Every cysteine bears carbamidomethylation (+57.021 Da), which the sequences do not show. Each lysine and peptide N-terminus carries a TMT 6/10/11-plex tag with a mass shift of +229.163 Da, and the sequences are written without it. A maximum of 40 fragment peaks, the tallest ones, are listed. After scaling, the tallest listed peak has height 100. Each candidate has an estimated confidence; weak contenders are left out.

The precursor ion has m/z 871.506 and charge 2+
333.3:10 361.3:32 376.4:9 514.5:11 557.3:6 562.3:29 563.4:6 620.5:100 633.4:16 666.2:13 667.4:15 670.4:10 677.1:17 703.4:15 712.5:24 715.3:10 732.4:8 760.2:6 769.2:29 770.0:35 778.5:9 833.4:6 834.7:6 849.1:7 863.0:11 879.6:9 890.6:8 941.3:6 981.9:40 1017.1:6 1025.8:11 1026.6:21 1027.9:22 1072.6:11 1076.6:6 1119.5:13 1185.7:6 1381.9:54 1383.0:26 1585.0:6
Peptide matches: {"MPVIKPDIANW": 0.99}
Modifications: only the fixed ones
Monoisotopic mass: 1741.0002 Da
Explained intensity: 46%
Bonds covered: 7 of 10
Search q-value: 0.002
Cleavage: one end was not made by the enzyme
Residues whose order the peaks leave open: P2-V3, P6-D7, N10-W11
Marked peaks: 620.5 -> b7 2+; 1381.9 -> y10; 361.3 -> b1; 1383.0 -> y10 isotope; 712.5 -> b9 2+; 677.1 -> b8 2+; 1072.6 -> y7; 514.5 -> b5 2+; 715.3 -> y6; 670.4 -> b4; 333.3 -> a1; 557.3 -> b3; 1185.7 -> y8

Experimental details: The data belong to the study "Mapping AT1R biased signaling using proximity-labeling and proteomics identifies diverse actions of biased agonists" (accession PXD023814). The sample was prepared from Homo sapiens. Conditions of this sample: material: cells (streptavidin-enriched proximity-labeled proteins); genotype: doxycycline-inducible AT1R-APEX overexpression; extract: biotin-streptavidin enrichment; method: TMT multiplexed labeling, Orbitrap. Proteins were digested with trypsin. How were the ions fragmented? By CID. Expect fragment mass errors of up to 0.5 m/z.